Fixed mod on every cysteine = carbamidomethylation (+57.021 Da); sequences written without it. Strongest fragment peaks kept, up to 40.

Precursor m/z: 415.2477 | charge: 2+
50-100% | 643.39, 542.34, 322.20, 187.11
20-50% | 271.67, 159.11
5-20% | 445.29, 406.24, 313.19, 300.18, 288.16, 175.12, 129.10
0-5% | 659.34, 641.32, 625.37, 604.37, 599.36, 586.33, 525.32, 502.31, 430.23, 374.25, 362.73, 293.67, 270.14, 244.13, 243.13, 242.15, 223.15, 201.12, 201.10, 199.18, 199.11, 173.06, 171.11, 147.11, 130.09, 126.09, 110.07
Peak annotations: y1 +R at 175.12, y3 +AK at 374.25, y4 +A at 445.29, y4(2+) at 223.15, y5 +P at 542.34, y5(2+) at 271.67, y6 +T at 643.39, y6(2+) at 322.20, b2 +SV at 187.11, b3 +T at 288.16, y5-NH3 at 525.32, y6-H2O at 625.37, y6-H2O(2+) at 313.19, y7-H2O(2+) at 362.73, b3-H2O at 270.14, a2 at 159.11, precursor-H2O(2+) at 406.24, int(TP-CO) at 171.11, int(TP) at 199.11, int(VT) at 201.12
Best match: SVTPAAKR
How sure: confident, 99%
Not ruled out: none close
PTMs: none
Formula: C35H64N12O11
Calculated monoisotopic mass: 828.4818 Da
Mass error: -1.1 ppm
Backbone bonds with an ion: 5 of 7
Observed mass: 828.481 Da
Order not fixed by the main ion series: S1-V2, A6-K7

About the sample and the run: Sample conditions: run type: standard. The peptide ions were fragmented by HCD. These are synthetic peptides, not a digest.